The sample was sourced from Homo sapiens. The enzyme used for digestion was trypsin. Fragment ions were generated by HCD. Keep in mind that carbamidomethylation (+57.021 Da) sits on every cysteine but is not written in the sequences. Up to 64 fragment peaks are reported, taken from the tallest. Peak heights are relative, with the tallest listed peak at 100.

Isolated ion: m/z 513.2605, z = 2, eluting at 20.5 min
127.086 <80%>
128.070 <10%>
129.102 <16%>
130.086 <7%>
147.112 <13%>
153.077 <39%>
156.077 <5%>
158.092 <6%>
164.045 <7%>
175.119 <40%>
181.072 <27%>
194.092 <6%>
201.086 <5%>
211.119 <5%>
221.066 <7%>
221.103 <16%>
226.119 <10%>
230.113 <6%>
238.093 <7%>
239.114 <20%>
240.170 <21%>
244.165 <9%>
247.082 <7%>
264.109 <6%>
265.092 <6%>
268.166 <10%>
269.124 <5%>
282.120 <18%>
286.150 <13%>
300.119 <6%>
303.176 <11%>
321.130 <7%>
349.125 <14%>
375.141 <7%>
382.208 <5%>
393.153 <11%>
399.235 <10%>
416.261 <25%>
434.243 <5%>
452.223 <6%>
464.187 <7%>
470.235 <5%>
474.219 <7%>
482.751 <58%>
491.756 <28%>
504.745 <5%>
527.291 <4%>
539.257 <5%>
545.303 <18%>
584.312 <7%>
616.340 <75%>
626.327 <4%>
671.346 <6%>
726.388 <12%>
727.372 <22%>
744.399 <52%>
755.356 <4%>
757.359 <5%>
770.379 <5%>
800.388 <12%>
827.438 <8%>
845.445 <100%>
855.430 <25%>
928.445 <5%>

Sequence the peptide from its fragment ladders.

The precursor appears at m/z 513.2605 with charge 2+; its neutral mass is 1024.506 Da.

y series | from C-terminus | start H2O + H+ (19.018):
y1 175.119: +156.101 = R
y2 303.176: +128.057 = Q
y3 416.261: +113.085 = L/I
y4 545.303: +129.042 = E
y5 616.340: +71.037 = A
y6 744.399: +128.059 = Q
y7 845.445: +101.046 = T
MH+ minus the last y ion: 180.07 = H with the terminal +43.01

In the b series, reading runs from the N-terminus and begins at a proton (1.007):
b1 181.072: +180.065 = H with the terminal +43.01
b2 282.120: +101.048 = T

(carb)-HTQAELQR matches; calculated mass 1024.505 Da. Telling L from I takes more than these masses.

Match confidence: confident, 99%
Peak identities: y1 175.119, y2 303.176, y3 416.261, y4 545.303, y5 616.340, y6 744.399, y7 845.445, b1 181.072, b2 282.120, y1-NH3 158.092, y2-NH3 286.150, y3-NH3 399.235, y4-H2O 527.291, y6-H2O 726.388, y6-NH3 727.372, y7-H2O 827.438, b2-H2O 264.109, b3-NH3 393.153, b4-NH3 464.187, a1 153.077, p-NH3^2 504.745, int(AE) 201.086, int(TQ) 230.113